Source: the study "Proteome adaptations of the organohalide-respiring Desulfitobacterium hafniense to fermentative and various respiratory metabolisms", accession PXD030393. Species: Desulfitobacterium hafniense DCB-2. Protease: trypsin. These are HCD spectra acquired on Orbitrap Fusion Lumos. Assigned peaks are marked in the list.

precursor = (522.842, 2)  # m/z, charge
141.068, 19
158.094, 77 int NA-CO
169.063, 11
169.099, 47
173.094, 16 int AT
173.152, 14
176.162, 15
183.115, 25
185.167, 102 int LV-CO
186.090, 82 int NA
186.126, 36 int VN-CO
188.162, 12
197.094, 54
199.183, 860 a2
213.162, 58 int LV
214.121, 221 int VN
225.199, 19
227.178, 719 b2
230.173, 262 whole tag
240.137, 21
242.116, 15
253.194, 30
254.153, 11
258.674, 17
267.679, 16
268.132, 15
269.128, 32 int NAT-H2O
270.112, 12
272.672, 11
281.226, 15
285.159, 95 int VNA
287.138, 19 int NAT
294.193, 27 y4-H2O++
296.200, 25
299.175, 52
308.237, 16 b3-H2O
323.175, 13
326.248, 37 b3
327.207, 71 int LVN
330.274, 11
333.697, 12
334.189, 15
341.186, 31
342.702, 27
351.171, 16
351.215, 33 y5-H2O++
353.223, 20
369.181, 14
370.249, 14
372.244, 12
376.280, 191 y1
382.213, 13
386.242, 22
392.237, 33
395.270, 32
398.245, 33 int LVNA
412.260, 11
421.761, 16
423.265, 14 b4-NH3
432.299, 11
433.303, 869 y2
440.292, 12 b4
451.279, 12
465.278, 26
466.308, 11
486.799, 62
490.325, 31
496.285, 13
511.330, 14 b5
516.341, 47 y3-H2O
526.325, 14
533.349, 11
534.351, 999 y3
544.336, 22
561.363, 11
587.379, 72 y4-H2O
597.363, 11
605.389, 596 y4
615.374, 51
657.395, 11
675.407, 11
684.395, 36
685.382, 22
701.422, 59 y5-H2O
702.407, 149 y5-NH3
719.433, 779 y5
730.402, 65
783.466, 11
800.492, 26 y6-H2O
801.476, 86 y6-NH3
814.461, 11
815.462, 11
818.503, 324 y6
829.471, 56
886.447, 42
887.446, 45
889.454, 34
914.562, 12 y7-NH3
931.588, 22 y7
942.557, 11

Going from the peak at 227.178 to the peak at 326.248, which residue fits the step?
Measured gap 99.070 versus residue mass 99.068: a match to valine (V).

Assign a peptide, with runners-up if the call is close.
{"ILVNATGK(tmt)": "99%"}

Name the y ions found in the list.
y1, y2, y3, y4, y5, y6 and y7.

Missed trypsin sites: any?
No.

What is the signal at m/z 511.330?
The peak at m/z 511.330 belongs to b5, i.e. the first 5 residues (ILVNA), charge 1+.

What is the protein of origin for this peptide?
Putative cell wall binding repeat 2-containing protein (Dhaf_4483, B8FWI6), residues 794 to 801.